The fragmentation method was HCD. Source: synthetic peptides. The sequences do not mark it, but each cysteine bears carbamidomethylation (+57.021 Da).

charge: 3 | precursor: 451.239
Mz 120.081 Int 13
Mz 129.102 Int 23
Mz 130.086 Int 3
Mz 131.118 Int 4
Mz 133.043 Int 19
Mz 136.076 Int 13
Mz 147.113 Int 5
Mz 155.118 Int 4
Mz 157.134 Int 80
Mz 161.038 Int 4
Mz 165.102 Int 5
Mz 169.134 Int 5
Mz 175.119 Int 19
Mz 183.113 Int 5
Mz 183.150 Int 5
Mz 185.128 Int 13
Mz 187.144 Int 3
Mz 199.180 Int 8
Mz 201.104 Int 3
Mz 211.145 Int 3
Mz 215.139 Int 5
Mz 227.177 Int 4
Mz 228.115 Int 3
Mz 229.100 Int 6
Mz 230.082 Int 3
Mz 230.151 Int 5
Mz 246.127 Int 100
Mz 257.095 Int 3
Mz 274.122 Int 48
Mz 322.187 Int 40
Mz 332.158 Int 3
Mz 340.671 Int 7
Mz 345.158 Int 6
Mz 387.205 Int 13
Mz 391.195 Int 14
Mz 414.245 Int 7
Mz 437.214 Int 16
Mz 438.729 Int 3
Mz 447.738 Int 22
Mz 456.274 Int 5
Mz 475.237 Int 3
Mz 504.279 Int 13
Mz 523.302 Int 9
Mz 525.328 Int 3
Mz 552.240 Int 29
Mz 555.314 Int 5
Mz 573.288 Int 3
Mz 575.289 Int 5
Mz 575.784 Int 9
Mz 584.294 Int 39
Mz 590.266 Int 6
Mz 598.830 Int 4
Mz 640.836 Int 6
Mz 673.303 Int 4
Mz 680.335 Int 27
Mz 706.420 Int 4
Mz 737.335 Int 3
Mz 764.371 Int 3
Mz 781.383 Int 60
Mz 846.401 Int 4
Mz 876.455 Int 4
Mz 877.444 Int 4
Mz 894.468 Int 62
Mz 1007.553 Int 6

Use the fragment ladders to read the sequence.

Converting the precursor at m/z 451.239 (3+) to neutral mass gives 1350.695 Da.

In the y series, reading runs from the C-terminus and begins at water plus a proton (19.018):
y1 175.119: +156.101 = R
y2 322.187: +147.068 = F
y3 437.214: +115.027 = D
y4 552.240: +115.026 = D
y5 680.335: +128.095 = K
y6 781.383: +101.048 = T
y7 894.468: +113.085 = L/I
y8 1007.553: +113.085 = L/I
Mass difference, last y ion to MH+: 344.15 = a gap (residues unknown)

Stepping through the b ions from the N-terminus, beginning from a proton (1.007):
b2 185.128: +184.121 = a gap that could be A + L/I
b3 345.158: +160.030 = C(+57.02)

Combined: [184.121 Da]CLLTKDDFR. These steps give only the mass of each gap. L = Leu or Ile.

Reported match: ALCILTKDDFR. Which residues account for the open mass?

The gap of 184.121 is AL, calculated 184.121.
Calculated mass 1350.697 Da; observed 1350.695 Da.

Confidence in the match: near certain
Peaks accounted for: 246.13 is int(LC-CO) | 157.13 is a2 | 894.47 is y7 | 781.38 is y6 | 274.12 is int(LC) | 322.19 is y2 | 584.29 is y9^2 | 552.24 is y4 | 680.34 is y5 | 447.74 is y7^2 | 175.12 is y1 | 133.04 is imm C(cam) | 437.21 is y3 | 391.20 is y6^2 | 185.13 is b2 | 120.08 is imm F | 387.21 is int(LCI) | 504.28 is y8^2 | 575.78 is y9-NH3^2 | 199.18 is int(IL-CO) | 340.67 is y5^2 | 640.84 is y10^2 | 1007.55 is y8 | 345.16 is b3 | 215.14 is int(LT) | 575.29 is y9-H2O^2 | 230.15 is int(TK) | 877.44 is y7-NH3 | 876.46 is y7-H2O | 227.18 is int(IL) | 332.16 is y5-NH3^2 | 438.73 is y7-H2O^2 | 187.14 is int(LT-CO)